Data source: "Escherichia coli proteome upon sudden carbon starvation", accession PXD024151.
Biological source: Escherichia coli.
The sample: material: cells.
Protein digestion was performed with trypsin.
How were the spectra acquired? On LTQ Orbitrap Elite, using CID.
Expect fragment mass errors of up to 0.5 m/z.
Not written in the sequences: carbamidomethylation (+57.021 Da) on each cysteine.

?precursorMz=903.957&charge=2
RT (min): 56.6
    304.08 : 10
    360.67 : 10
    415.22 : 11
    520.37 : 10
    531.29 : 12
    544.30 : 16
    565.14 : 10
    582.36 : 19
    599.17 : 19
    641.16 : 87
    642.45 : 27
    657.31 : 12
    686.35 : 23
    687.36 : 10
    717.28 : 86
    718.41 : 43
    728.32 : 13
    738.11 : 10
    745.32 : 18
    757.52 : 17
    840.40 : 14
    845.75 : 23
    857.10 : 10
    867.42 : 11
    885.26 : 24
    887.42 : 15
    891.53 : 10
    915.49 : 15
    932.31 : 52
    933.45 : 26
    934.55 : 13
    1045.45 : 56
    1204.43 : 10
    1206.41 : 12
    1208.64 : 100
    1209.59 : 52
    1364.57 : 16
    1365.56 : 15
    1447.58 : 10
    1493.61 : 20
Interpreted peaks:
1208.64	y10
717.28	y6
1045.45	y9
932.31	y8
1209.59	y10 13C
718.41	y6 13C
933.45	y8 13C
1493.61	y13
599.17	b6
745.32	b7-NH3
1364.57	y12
1365.56	y12 13C
531.29	y4
304.08	y2
Peptide matches:
  NAQEGVYLSKGEQVER (0.99)
Molecular formula: C76H123N23O28
Matched intensity: 54%
Bond coverage: 8 of 15
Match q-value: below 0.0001
Protein: Type I restriction enzyme EcoKI endonuclease subunit (hsdR, P08956)
Residues: 660-675
Species: Escherichia coli
Observed mass: 1805.899 Da
Order not fixed by the main ion series: N1-Q3, G5-V6, S9-K10, G11-E12, Q13-V14, E15-R16